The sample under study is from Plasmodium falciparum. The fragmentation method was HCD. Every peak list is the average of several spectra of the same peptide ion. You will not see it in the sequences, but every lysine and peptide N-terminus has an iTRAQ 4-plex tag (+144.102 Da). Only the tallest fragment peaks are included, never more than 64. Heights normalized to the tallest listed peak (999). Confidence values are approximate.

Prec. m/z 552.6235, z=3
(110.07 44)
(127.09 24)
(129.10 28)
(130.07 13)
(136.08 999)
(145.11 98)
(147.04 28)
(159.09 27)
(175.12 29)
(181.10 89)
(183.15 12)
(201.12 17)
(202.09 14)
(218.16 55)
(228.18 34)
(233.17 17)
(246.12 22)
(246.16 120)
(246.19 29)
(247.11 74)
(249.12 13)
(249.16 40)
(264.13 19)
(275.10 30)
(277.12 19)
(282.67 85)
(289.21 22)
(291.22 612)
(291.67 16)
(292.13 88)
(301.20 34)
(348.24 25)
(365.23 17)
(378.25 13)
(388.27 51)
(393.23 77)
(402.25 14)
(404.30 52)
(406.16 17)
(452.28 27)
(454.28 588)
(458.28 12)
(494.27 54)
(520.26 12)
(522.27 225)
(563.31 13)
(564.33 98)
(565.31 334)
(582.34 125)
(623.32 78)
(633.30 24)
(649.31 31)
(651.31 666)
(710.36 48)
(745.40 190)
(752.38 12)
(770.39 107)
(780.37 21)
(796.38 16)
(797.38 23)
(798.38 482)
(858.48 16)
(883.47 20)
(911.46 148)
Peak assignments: 136.08 [immonium Y], 145.11 [tag ion], 218.16 [a(1)], 246.16 [b(1)], 249.12 [internal-FE-CO], 264.13 [internal-YQ-CO], 277.12 [internal-FE], 291.22 [y(1)], 291.67 [y(3) 2+], 292.13 [internal-YQ], 365.23 [a(2)], 393.23 [b(2)], 406.16 [internal-FEE], 454.28 [y(2)], 494.27 [a(3)], 522.27 [b(3)], 564.33 [y(3)-H2O], 565.31 [y(3)-NH3], 582.34 [y(3)], 623.32 [y(8)-H2O 2+], 633.30 [b(4)-H2O], 651.31 [b(4)], 745.40 [y(4)], 770.39 [a(5)], 780.37 [b(5)-H2O], 798.38 [b(5)], 858.48 [y(5)], 883.47 [a(6)], 911.46 [b(6)]
Leading candidate: TFEEFLYQYK
How sure: very strong
PTMs: only the fixed ones; Formula: C75[13C]6H114N14[15N]2O21; Intensity explained: 83%; Protein match: Myosin-A (MyoA, Q8IDR3); Protein's organism: Plasmodium falciparum